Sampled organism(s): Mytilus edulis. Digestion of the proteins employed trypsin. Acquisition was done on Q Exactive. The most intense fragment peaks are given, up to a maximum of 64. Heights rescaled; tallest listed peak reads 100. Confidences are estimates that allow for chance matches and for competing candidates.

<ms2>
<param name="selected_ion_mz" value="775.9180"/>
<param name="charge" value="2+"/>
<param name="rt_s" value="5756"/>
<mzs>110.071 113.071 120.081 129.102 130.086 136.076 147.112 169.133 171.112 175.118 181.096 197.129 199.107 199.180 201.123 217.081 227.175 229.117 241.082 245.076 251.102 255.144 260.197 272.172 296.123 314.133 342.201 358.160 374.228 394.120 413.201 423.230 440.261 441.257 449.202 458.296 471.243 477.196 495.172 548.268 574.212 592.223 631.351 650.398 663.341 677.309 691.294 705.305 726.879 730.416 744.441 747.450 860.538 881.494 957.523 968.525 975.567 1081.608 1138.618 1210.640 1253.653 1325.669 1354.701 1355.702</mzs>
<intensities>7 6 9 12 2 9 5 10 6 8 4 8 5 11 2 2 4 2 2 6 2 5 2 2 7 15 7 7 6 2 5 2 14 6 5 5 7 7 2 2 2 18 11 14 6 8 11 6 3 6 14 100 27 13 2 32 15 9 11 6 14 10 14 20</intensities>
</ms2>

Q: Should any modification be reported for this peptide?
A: None to report.

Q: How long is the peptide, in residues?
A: A total of 14 residues.

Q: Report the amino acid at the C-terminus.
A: R, that is, arginine.

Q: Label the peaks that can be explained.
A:
ion	m/z
y1	175.12
y2	272.17
y4	440.26
y6	650.40
y7	747.45
y7^2	374.23
y8	860.54
y9	975.57
y10	1138.62
y11	1253.65
y12	1354.70
b2	197.13
b4	413.20
b6	691.29
y2-17	255.14
y4-17	423.23
y7-17	730.42
a2	169.13
PT-28 internal	171.11
PT-18 internal	181.10
PT internal	199.11
DL-28 internal	201.12
TD internal	217.08
DL internal	229.12
PTD-18 internal	296.12
PTD internal	314.13
PTDY internal	477.20
TDYD internal	495.17
PTDYD internal	592.22
PTDYDL internal	705.31
Y immonium	136.08
y12 M+1	1355.70

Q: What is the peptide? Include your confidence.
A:
- VPTDYDLPPLPAPR (99%)